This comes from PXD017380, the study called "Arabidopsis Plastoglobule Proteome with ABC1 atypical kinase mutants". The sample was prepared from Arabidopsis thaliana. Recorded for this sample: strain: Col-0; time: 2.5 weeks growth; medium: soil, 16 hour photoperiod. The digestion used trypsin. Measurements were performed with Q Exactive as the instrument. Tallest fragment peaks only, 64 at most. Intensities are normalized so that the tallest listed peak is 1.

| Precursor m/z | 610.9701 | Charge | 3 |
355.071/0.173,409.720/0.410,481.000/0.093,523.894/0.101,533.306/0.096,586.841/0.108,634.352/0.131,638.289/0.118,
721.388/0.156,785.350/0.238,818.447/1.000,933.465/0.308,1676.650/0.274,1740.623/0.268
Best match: PEGPAEGFIDPSTEKTR
Match confidence: 90%
Theoretical neutral mass: 1829.8796 Da | Precursor mass error: +4.9 ppm | Matched intensity: 71% | Protein: Peptidyl-prolyl cis-trans isomerase CYP38, chloroplastic (CYP38, Q9SSA5)
Annotated peaks:
355.071/0.173 none,409.720/0.410 y7²⁺,481.000/0.093 none,523.894/0.101 none,533.306/0.096 y4,586.841/0.108 none,634.352/0.131 y5,638.289/0.118 b7,
721.388/0.156 y6,785.350/0.238 b8,818.447/1.000 y7,933.465/0.308 y8,1676.650/0.274 none,1740.623/0.268 none